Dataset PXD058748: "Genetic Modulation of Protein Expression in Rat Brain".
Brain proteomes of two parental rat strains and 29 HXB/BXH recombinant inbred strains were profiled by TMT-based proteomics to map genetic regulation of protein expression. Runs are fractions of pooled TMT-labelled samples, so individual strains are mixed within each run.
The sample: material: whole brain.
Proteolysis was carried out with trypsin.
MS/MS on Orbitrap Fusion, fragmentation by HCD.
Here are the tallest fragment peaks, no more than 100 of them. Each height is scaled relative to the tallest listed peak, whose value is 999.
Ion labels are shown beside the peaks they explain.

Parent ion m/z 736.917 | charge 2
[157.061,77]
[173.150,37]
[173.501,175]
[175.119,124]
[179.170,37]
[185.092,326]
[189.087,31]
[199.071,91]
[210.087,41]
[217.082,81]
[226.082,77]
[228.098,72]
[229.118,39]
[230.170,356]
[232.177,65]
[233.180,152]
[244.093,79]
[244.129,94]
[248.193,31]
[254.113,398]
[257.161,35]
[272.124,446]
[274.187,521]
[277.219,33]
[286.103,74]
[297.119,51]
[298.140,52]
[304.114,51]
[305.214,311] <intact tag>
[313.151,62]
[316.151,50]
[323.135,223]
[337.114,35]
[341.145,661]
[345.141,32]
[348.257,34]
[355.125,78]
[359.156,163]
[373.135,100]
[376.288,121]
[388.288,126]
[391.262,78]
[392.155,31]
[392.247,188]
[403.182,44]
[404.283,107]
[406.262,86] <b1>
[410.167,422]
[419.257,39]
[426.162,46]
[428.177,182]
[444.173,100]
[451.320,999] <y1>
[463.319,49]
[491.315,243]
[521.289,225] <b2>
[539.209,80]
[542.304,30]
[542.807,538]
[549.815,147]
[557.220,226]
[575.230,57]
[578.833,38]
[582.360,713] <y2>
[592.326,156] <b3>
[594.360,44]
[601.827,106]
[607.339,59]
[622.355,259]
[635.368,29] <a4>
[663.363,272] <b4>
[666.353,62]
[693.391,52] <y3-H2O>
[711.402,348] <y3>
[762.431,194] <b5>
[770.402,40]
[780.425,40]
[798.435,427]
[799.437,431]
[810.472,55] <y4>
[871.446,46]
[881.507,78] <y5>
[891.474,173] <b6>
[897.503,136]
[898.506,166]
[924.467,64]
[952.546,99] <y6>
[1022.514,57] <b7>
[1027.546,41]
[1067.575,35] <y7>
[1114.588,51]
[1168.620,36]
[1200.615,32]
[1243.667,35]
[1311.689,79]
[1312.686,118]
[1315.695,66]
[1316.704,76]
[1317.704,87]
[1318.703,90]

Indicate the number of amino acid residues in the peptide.
8 residues long.

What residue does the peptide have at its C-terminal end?
Lysine, symbol K.

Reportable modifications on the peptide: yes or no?
Yes, namely a TMTpro tag on the N-terminus and a TMTpro tag on K8.

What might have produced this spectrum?
[TMTpro]-TDAAVEMK[TMTpro]
Confidence in the match: high, 99%
Alternative assignments: n/a

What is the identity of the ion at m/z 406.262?
At m/z 406.262 the ion is b1, which denotes the first residue (T), charge 1+.

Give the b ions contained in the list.
b1, b2, b3, b4, b5, b6 and b7.

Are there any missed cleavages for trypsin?
Missed cleavages: none.

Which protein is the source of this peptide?
Drebrin (Dbn1, Q07266), residues 166 to 173.